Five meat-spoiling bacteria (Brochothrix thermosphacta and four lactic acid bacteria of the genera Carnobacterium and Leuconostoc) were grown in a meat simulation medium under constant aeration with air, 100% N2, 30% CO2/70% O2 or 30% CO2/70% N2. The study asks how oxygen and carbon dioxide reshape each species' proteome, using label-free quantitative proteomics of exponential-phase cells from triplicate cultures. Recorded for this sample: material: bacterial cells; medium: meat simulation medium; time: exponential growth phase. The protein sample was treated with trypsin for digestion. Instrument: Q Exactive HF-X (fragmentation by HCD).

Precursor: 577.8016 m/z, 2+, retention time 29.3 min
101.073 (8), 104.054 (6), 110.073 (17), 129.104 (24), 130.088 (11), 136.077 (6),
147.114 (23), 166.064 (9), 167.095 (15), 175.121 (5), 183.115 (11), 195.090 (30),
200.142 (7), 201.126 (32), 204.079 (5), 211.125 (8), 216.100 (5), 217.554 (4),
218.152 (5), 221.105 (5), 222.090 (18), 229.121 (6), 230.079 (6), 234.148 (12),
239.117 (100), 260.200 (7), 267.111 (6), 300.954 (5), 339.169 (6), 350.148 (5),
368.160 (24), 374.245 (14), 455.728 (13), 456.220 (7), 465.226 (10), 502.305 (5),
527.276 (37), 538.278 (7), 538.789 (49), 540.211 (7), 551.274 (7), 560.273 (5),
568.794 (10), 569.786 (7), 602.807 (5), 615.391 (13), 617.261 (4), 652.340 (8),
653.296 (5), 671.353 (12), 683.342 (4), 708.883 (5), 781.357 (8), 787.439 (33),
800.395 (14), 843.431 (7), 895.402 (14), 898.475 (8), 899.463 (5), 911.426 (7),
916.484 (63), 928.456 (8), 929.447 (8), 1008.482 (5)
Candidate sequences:
1. THEGDLQNLK [firm]
PTMs: none; Elemental formula: C48H79N15O18; Calculated monoisotopic mass: 1153.5728 Da; Error: +13.8 ppm; Bonds covered: 8 of 9; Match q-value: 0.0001; Measured neutral mass: 1153.589 Da; Order not fixed by the main ion series: G4-D5
Ions assigned: immonium Q = 101.073, immonium H = 110.073, y1-H2O = 129.104, y1-NH3 = 130.088, y1 = 147.114, int. DL-CO = 201.126, b2-H2O = 221.105, int. DL = 229.121, b2 = 239.117, y2 = 260.200, int. HE = 267.111, b3-H2O = 350.148, b3 = 368.160, y3 = 374.245, y4 = 502.305, y9^2 = 527.276, b5 = 540.211, prec-H2O^2 = 568.794, y5 = 615.391, b6 = 653.296, b7 = 781.357, y7 = 787.439, b8 = 895.402, y8-H2O = 898.475, y8-NH3 = 899.463, y8 = 916.484, b9 = 1008.482